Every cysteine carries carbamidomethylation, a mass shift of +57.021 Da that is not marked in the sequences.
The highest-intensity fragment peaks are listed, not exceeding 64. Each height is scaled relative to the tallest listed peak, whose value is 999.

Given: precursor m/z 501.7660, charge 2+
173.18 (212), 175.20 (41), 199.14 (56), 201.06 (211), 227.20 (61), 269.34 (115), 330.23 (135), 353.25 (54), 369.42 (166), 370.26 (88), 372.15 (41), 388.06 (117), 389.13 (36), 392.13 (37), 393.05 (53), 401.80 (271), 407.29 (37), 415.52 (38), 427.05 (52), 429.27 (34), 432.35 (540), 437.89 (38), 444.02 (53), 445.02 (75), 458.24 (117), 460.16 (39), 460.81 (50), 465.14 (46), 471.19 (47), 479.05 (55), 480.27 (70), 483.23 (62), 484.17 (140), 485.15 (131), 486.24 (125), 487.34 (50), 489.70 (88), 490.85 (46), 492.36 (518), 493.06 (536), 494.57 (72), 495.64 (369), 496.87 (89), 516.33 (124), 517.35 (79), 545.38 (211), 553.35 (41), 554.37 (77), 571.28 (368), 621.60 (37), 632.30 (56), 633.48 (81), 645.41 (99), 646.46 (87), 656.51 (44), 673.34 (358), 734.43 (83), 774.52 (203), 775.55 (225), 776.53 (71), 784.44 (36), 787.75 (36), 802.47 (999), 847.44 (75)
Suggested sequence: SLEQIYLH, probability 99%
Precursor error: -0.7 ppm
Cleavages seen: 6 of 7
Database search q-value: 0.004
Termini: one end was not made by the enzyme
Order not shown by the fragments: S1-L2
Assignments: y2 269.34; y3 432.35; y4 545.38; y5 673.34; y6 802.47; y6 2+ 401.80; b2 201.06; b3 330.23; b4 458.24; b5 571.28; b6 734.43; b7 847.44; y6-H2O 784.44; b5-H2O 553.35; b5-NH3 554.37; a2 173.18; precursor-H2O 2+ 493.06

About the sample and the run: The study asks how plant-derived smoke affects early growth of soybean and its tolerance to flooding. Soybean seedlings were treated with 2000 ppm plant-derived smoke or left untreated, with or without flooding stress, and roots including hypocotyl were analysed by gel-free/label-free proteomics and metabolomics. The sample: organism: Glycine max. The peptides come from proteins digested with trypsin. Instrument | LTQ Orbitrap. Fragments were measured at unit resolution, so match them within 0.5 m/z.